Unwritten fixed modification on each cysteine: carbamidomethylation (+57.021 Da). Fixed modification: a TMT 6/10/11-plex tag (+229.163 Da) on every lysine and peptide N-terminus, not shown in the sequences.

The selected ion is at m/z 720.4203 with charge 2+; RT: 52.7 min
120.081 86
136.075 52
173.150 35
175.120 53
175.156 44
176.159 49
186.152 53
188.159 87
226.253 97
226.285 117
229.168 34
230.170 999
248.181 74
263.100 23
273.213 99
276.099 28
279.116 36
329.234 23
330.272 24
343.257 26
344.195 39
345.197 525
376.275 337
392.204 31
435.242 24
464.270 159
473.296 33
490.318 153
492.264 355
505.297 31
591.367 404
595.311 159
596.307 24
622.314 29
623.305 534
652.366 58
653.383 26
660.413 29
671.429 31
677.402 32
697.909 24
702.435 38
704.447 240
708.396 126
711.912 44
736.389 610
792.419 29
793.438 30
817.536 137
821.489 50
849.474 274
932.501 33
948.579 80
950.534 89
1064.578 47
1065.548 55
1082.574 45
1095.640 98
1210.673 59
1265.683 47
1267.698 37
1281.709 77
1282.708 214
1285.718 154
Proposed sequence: DFMLITNK (very strong)
Mods: only the fixed ones | Molecular formula: C60[13C]8H112N12[15N]2O17S | Calculated monoisotopic mass: 1438.8260 Da | Mass error: +0.1 ppm | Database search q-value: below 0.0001 | Species: Homo sapiens | Neutral mass: 1438.826 Da | Residues the ladder does not order: none
Ions assigned: 230.170 is tag ion | 736.389 is b(4) | 623.305 is b(3) | 345.197 is b(1) | 591.367 is y(3) | 492.264 is b(2) | 376.275 is y(1) | 849.474 is b(5) | 704.447 is y(4) | 464.270 is a(2) | 595.311 is a(3) | 490.318 is y(2) | 817.536 is y(5) | 708.396 is a(4) | 1095.640 is y(7) | 120.081 is Imm-F | 948.579 is y(6) | 711.912 is prec-NH3(2+) | 279.116 is int. FM | 932.501 is b(6)-H2O | 473.296 is y(2)-NH3

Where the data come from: Species of origin: Homo sapiens. Experimental condition: strain: SaOS-2; material: osteosarcoma cells; tmt mix: MST4 overexpression and empty vector control, three replicates each. Protease for the digest: trypsin. Note that the data were acquired on Orbitrap Fusion with HCD fragmentation.